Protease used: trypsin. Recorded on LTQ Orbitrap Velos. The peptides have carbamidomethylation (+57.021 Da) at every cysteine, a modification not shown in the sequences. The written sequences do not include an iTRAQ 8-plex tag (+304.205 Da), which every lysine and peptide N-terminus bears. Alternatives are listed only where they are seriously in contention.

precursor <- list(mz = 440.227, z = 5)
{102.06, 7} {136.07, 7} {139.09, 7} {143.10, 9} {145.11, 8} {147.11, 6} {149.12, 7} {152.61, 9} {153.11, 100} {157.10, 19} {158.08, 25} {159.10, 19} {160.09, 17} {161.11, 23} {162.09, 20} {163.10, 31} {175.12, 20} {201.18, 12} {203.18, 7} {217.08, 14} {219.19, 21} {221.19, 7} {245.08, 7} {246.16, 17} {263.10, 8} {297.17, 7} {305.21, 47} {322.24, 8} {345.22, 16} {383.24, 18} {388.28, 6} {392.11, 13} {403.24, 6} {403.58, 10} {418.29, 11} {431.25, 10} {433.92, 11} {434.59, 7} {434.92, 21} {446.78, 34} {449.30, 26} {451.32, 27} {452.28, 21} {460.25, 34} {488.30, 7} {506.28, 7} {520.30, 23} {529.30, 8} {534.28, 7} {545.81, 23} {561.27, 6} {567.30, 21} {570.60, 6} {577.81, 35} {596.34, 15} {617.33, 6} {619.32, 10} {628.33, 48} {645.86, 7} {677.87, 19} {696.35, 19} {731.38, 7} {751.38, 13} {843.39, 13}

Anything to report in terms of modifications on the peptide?
Yes. The peptide carries the following: oxidation on M4 and oxidation on M8.

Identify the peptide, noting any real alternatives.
{"FDEM(ox)VTDM(ox)KDVAR": "firm"}

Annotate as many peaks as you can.
628.33: y8++, 305.21: cleaved tag, 577.81: y7++, 460.25: y4, 446.78: y5++, 520.30: y6++, 545.81: y7-CH4SO++, 567.30: b2, 452.28: b1, 175.12: y1, 677.87: y9++, 696.35: b3, 246.16: y2, 345.22: y3, 596.34: y8-CH4SO++, 392.11: internal DEM(ox), 751.38: y10++, 843.39: b4, 102.06: immonium E, 645.86: y9-CH4SO++, 488.30: y6-CH4SO++

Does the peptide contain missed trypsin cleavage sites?
1 skipped, after K9.

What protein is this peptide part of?
14-3-3 domain-containing protein (PTTT1_LOCUS22223, A0A8J9X2B9), residues 19 to 31.